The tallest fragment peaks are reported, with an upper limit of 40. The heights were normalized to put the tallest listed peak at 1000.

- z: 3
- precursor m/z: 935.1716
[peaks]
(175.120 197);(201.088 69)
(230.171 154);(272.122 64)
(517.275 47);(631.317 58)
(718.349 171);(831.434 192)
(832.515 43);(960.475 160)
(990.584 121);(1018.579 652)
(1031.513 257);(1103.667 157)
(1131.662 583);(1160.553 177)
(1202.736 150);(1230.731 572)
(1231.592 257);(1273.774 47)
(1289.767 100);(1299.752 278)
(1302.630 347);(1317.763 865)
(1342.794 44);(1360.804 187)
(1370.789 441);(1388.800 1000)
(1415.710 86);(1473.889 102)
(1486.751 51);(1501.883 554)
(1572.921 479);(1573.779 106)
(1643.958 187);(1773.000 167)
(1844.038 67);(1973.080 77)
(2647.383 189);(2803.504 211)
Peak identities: y1 +R at 175.120, y5 at 517.275, y6 +N at 631.317, y7 +S at 718.349, y8 +L at 831.434, y9 +E at 960.475, y10 +A at 1031.513, y11 +E at 1160.553, y12 +A at 1231.592, y13 +A at 1302.630, y14 +I at 1415.710, y15 +A at 1486.751, y16 +S at 1573.779, b3 +(tmt)-MNK(tmt) at 832.515, b5 +GE at 1018.579, b6 +L at 1131.662, b7 +V at 1230.731, b8 +S at 1317.763, b9 +A at 1388.800, b10 +I at 1501.883, b11 +A at 1572.921, b12 +A at 1643.958, b13 +E at 1773.000, b14 +A at 1844.038, b15 +E at 1973.080, b8-18 at 1299.752, b9-18 at 1370.789, a5 at 990.584, a6 at 1103.667, a7 at 1202.736, a8 at 1289.767, a9 at 1360.804, a10 at 1473.889, prec at 2803.504, internal AE at 201.088, internal AAE at 272.122, whole tag at 230.171
Ranked matches:
- (tmt)-MNK(tmt)GELVSAIAAEAELSNAAAER 99%
Modifications: a TMT 6/10/11-plex tag on the N-terminus and a TMT 6/10/11-plex tag on K3
Intensity explained: 97%
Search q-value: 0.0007
Protein match: DNA-binding protein HU family (hupB3, Q0K1U9)
Location: 1-23
Protein's organism: Cupriavidus necator
Residues whose order the peaks leave open: M1-K3, G4-E5, A19-E22

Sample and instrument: The sample was obtained from Cupriavidus necator H16. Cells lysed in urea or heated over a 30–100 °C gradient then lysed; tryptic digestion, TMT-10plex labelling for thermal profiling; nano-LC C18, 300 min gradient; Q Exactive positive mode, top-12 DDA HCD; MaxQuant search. For digestion, trypsin was used. The measurements were made on Q Exactive. Processing: isotope clusters collapsed and converted to charge 1; other peaks left as measured.